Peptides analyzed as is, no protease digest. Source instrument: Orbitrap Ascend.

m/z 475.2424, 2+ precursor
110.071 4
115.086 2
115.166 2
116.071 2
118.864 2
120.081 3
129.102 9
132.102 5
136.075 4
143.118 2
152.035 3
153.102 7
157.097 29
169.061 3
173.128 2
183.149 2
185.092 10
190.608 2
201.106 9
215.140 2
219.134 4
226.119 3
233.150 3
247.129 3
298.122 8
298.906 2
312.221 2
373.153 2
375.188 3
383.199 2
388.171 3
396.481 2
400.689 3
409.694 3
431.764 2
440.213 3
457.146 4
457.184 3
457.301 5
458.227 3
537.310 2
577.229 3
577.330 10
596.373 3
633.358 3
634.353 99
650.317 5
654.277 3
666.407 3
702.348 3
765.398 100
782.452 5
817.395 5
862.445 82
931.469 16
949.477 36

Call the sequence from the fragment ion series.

With a charge of 2+, the precursor at m/z 475.2424 amounts to 948.470 Da as a neutral molecule.

y ladder, read from the C-terminal end, beginning with water plus a proton (19.018):
y1 132.102: +113.084 = L/I
y2 233.150: +101.048 = T
y(n) 577.330: +344.180 = a gap (residues unknown)
y(n) 634.353: +57.023 = G
y(n) 765.398: +131.045 = M
y(n) 862.445: +97.047 = P
MH+ - last y ion: 87.03 = S

b series, reading in from the N-terminus, initial value a proton (1.007):
b2 185.092: +184.085 = a mass that would fit P + S
b4 373.153: +188.061 = a mass that would fit G + M, or S + T

Combined: SPMG<gap 344.180>TL. These steps give only the mass of each gap. Leu and Ile weigh the same, so both are written L.

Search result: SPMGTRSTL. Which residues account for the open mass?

TRS accounts for the 344.180 gap (calc. 344.181).
The peptide's calculated mass is 948.470 Da.

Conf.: 99%
Labelled peaks: y7 (765.398), y6 (634.353), y8 (862.445), p (949.477), a2 (157.097), b2 (185.092), y5 (577.330), b3-H2O (298.122), y1 (132.102), y2 (233.150), b8^2+ (409.694), b8-H2O^2+ (400.689), y7^2+ (383.199), b4 (373.153), y2-H2O (215.140)